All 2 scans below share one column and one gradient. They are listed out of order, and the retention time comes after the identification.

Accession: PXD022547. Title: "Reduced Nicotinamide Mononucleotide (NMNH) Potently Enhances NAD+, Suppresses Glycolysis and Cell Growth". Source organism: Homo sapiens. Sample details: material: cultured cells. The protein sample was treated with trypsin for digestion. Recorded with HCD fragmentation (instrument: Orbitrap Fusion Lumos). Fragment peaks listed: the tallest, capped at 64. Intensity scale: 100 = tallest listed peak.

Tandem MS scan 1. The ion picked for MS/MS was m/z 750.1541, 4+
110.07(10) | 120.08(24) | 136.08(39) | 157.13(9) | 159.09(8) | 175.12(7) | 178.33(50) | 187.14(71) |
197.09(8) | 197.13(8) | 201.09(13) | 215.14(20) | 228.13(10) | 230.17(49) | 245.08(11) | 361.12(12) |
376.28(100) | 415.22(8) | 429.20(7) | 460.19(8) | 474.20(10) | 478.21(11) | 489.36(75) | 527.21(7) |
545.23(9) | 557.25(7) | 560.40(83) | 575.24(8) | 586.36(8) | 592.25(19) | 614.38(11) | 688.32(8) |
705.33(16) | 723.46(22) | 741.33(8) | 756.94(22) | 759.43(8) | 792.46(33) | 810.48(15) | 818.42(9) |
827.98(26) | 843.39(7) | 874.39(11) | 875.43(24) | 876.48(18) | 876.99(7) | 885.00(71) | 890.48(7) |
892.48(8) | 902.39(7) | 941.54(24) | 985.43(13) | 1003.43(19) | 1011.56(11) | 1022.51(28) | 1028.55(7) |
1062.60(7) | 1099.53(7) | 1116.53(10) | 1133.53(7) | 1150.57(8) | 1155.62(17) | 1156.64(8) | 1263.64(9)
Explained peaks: y1 (376.28), y2 (489.36), y3 (560.40), y4 (723.46), y5 (810.48), y7 (1011.56), y9 (1155.62), y10++ (756.94), y11++ (792.46), y12++ (827.98), y13++ (885.00), y14++ (941.54), y16++ (1062.60), b2 (215.14), b4 (415.22), b5 (575.24), b8 (874.39), b9 (1003.43), b10 (1116.53), y13-NH3++ (876.48), b2-H2O (197.13), b5-H2O (557.25), b9-H2O (985.43), b18-H2O++ (1028.55), a2 (187.14), int AE (201.09), int IN (228.13), int DE (245.08), int AEC[Carbamidomethyl] (361.12), int IAEC[Carbamidomethyl] (474.20), int NAAK[TMT6plex] (614.38), immonium Y (136.08), intact tag (230.17)
Interpretation: TIAEC[Carbamidomethyl]LADELINAAK[TMT6plex]GSSNSYAIK[TMT6plex]
Estimated confidence: 99%
Competing matches: nothing close
tR = 94.6 min

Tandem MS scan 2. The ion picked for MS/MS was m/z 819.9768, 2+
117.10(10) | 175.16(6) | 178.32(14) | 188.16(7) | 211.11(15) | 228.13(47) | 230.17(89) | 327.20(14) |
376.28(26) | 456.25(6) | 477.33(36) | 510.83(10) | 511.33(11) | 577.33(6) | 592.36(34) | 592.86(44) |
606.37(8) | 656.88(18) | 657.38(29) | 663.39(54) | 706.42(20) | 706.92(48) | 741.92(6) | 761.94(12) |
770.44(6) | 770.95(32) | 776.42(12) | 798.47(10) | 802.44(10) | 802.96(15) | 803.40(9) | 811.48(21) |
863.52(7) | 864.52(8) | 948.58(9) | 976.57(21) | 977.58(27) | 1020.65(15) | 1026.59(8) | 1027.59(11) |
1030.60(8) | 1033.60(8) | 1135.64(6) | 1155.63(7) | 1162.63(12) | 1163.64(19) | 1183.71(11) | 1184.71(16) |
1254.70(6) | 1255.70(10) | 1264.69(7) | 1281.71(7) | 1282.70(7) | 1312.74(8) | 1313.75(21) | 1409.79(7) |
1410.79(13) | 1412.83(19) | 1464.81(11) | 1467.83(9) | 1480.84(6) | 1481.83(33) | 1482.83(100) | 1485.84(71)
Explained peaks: y1 (376.28), y2 (477.33), y3 (606.37), y4 (663.39), y5 (1020.65), y5++ (510.83), y6 (1183.71), y6++ (592.36), y7++ (656.88), y8++ (706.42), y9++ (770.44), b2 (228.13), b3 (327.20), b4 (456.25), b6 (976.57), b8 (1162.63), y9-NH3++ (761.94), b2-NH3 (211.11), a6 (948.58), intact tag (230.17), y5++ 13C (511.33), y6++ 13C (592.86), y7++ 13C (657.38)
Interpretation: VQVEYK[TMT6plex]GETK[TMT6plex]
Estimated confidence: 99%
Competing matches: nothing close
tR = 29.4 min